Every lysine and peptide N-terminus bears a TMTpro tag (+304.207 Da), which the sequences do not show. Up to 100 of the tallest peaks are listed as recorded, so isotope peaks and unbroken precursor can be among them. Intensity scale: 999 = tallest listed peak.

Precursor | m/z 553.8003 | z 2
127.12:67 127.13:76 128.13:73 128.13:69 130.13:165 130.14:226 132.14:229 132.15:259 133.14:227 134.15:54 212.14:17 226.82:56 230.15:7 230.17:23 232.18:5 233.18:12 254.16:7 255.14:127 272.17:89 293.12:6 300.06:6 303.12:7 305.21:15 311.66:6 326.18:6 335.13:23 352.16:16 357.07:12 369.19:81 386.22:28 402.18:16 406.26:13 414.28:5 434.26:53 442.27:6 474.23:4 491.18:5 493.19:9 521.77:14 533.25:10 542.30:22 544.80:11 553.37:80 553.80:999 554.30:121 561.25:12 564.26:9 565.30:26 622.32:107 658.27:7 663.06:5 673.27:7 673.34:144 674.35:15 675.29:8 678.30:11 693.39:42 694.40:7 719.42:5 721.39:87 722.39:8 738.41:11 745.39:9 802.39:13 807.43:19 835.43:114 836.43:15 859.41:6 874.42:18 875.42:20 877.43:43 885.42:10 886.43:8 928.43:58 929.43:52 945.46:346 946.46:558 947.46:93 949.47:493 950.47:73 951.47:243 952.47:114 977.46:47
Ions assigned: 272.17 -> y2 | 386.22 -> y3 | 542.30 -> y5 | 673.34 -> y6 | 434.26 -> b1 | 565.30 -> b2 | 622.32 -> b3 | 721.39 -> b4 | 835.43 -> b5 | 254.16 -> y2-H2O | 255.14 -> y2-NH3 | 369.19 -> y3-NH3 | 406.26 -> a1 | 693.39 -> a4 | 807.43 -> a5 | 544.80 -> parent-H2O(2+) | 553.80 -> parent(2+) | 402.18 -> int(MGVN) | 305.21 -> tag ion | 127.12 -> reporter ion | 127.13 -> reporter ion | 128.13 -> reporter ion | 128.13 -> reporter ion | 130.13 -> reporter ion | 130.14 -> reporter ion | 132.14 -> reporter ion | 132.15 -> reporter ion | 133.14 -> reporter ion | 134.15 -> reporter ion | 554.30 -> parent(2+)+i | 674.35 -> y6+i | 694.40 -> a4+i | 722.39 -> b4+i | 836.43 -> b5+i
Proposed sequence: EMGVNPR (confidence 98%)
Modified residues: only the fixed ones | Chemical formula: C40[13C]7H80N12[15N]2O14S | Explained intensity: 58% | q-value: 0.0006 | Protein: Putative stress-induced protein OsmC (Bd0298, Q6MR03) | Location: 79-85 | Order taken from the database: P6-R7

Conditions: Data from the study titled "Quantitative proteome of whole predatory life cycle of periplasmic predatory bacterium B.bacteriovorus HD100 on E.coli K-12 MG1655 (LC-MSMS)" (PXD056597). Biological source: Bdellovibrio bacteriovorus HD100. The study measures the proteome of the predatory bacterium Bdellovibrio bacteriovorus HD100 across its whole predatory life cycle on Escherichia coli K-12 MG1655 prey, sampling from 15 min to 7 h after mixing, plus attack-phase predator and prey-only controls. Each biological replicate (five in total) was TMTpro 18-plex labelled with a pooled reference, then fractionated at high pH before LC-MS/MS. Digest: trypsin. Instrument used: Orbitrap Fusion Lumos.